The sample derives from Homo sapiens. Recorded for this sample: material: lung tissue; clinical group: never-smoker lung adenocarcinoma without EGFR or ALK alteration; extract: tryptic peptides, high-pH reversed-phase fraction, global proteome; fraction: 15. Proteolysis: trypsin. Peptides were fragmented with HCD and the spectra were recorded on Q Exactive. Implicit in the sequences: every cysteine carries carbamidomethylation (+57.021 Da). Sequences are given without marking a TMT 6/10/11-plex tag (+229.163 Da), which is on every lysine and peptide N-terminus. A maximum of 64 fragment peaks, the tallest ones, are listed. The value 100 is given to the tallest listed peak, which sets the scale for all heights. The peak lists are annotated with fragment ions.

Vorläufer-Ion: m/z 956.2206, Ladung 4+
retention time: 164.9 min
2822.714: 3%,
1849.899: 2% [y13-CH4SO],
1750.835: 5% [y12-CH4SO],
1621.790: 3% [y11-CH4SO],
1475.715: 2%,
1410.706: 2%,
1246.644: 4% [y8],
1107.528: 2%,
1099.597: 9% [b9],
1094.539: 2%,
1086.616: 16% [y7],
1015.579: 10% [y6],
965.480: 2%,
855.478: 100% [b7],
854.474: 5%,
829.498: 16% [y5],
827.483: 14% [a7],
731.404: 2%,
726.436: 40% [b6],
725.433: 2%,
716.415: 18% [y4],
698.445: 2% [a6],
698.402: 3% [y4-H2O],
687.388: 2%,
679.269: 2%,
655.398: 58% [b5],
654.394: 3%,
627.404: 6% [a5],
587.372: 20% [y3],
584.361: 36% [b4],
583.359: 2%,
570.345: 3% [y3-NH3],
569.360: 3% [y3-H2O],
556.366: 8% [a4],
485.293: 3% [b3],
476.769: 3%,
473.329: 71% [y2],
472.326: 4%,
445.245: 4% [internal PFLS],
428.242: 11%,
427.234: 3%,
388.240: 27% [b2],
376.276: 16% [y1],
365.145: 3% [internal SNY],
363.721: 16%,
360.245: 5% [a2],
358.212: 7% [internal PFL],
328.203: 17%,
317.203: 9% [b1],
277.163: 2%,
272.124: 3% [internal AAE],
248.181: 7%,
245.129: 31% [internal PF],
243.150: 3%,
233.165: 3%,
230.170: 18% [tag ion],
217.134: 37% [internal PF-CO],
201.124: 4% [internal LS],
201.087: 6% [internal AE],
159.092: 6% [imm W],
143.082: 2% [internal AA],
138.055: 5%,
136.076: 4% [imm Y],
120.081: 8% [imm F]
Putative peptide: SAPVAAEPFLSGTSSNYVEEM[Oxidation]YCAWLENPK
Reliability: very strong, 99%
Matched intensity: 86% | Cleavages seen: 16 of 29 | Protein: 2-oxoglutarate dehydrogenase complex component E1 (OGDH, Q02218) | Species: Homo sapiens | Precursor neutral mass: 3820.853 Da